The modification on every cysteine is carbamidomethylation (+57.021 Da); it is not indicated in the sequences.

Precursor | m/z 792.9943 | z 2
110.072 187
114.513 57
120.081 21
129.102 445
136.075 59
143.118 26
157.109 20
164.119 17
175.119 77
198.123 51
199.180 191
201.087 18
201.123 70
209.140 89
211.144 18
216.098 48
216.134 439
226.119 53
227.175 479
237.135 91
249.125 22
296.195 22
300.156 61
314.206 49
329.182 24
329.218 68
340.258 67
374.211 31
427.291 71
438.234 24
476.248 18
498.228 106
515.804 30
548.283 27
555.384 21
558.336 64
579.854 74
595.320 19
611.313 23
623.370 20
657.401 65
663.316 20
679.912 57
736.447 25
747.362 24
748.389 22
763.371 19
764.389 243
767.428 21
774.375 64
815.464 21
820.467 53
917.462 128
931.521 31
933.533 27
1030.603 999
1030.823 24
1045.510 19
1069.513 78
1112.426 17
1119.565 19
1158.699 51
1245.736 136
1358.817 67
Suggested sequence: ILISKPLYVALAQR (firm)
Error: -1.4 ppm
Explained intensity: 61%
Cleavages seen: 10 of 13
Species: Nematostella vectensis
Precursor neutral mass: 1583.974 Da
Order not fixed by the main ion series: P6-L7, A10-L11, A12-Q13
Labelled peaks:
imm. Y: 136.075
y1-18: 157.109
y1: 175.119
SK-18 internal: 198.123
a2: 199.180
IS internal: 201.123
PL internal: 211.144
SK internal: 216.134
b2: 227.175
LIS-18 internal: 296.195
LIS internal: 314.206
ISK internal: 329.218
b3: 340.258
y3: 374.211
b4: 427.291
y9^2: 515.804
b5: 555.384
y5: 558.336
y10^2: 579.854
y11^2: 623.370
y6: 657.401
y12^2: 679.912
y13^2: 736.447
y7: 820.467
y9: 1030.603
y10: 1158.699
y11: 1245.736
y12: 1358.817

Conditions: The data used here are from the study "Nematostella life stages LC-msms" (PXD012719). Organism: Nematostella vectensis. Enzyme: trypsin. Spectra were recorded on Q Exactive using HCD fragmentation.